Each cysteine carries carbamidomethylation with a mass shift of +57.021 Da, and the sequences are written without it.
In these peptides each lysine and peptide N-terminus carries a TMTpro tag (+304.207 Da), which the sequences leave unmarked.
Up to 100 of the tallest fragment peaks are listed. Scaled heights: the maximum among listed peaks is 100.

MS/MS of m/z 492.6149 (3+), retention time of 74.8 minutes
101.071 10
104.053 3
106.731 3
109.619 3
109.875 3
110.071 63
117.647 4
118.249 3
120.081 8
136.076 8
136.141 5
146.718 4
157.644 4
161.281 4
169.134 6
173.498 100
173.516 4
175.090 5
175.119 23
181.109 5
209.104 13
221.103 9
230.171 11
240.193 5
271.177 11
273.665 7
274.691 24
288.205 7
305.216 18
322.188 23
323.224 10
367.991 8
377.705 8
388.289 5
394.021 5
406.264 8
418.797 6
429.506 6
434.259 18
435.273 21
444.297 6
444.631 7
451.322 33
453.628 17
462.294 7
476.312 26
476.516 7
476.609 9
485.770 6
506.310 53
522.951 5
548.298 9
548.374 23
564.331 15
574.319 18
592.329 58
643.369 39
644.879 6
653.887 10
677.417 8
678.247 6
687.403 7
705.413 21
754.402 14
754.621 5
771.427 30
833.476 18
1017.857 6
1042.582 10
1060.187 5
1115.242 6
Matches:
  EGTLQHAFLR - 99%
Chemical formula: C60[13C]7H107N17[15N]2O18
Theoretical neutral mass: 1474.8217 Da
Error: +0.8 ppm
Intensity explained: 54%
Bonds covered: 8 of 9
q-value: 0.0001
Species: Mus musculus
Observed mass: 1474.823 Da
Residues whose order the peaks leave open: G2-T3
Fragment ions: 175.119 = y1 | 288.205 = y2 | 435.273 = y3 | 506.310 = y4 | 643.369 = y5 | 322.188 = y5^2 | 771.427 = y6 | 1042.582 = y9 | 434.259 = b1 | 592.329 = b3 | 705.413 = b4 | 833.476 = b5 | 485.770 = b6^2 | 271.177 = y2-17 | 754.402 = y6-17 | 377.705 = y6-17^2 | 574.319 = b3-18 | 687.403 = b4-18 | 406.264 = a1 | 564.331 = a3 | 677.417 = a4 | 181.109 = int. HA-28 | 209.104 = int. HA | 101.071 = Q immonium | 110.071 = H immonium | 120.081 = F immonium | 305.216 = cleaved tag

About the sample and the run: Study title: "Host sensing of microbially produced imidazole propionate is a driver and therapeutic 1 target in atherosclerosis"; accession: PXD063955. The sample under study is from Mus musculus. Cleaved with trypsin. The mass spectrometer used was Orbitrap Fusion, with HCD as the fragmentation method.